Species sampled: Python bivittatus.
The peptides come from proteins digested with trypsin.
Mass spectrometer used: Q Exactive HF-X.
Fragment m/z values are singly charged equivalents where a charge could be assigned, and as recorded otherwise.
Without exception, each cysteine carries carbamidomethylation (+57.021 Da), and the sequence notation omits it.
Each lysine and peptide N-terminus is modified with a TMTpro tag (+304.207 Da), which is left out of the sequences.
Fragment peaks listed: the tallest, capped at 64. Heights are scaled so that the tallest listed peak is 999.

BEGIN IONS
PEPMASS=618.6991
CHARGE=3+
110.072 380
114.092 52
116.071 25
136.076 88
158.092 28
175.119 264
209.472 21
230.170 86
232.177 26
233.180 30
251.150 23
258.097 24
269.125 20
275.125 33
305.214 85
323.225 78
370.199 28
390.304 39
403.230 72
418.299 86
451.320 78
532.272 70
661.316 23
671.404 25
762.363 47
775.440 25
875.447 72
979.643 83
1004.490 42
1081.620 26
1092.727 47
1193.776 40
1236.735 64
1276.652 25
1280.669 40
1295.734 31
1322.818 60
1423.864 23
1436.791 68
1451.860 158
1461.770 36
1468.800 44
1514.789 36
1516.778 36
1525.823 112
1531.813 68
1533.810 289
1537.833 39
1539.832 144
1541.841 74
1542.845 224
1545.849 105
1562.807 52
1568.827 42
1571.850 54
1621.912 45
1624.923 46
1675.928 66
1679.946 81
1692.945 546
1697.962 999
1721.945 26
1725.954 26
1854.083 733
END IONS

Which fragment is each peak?
mz,ion
175.119,y1
403.230,y3
532.272,y4
661.316,y5
762.363,y6
875.447,y7
1004.490,y8
1436.791,y9
418.299,b1
979.643,b3
1092.727,b4
1193.776,b5
1322.818,b6
1451.860,b7
158.092,y1-NH3
390.304,a1
1423.864,a7
1854.083,p
305.214,intact tag

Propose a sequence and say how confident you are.
IKEITEEVER (high)

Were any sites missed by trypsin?
1 left uncut: after K2.

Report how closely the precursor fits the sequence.
Theory gives m/z 618.6991; the error is then 0.0 ppm.

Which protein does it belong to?
Mitofusin-2 (MFN2, A0A9F2RA31), residues 419 to 428.

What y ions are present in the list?
y1, y3, y4, y5, y6, y7, y8 and y9.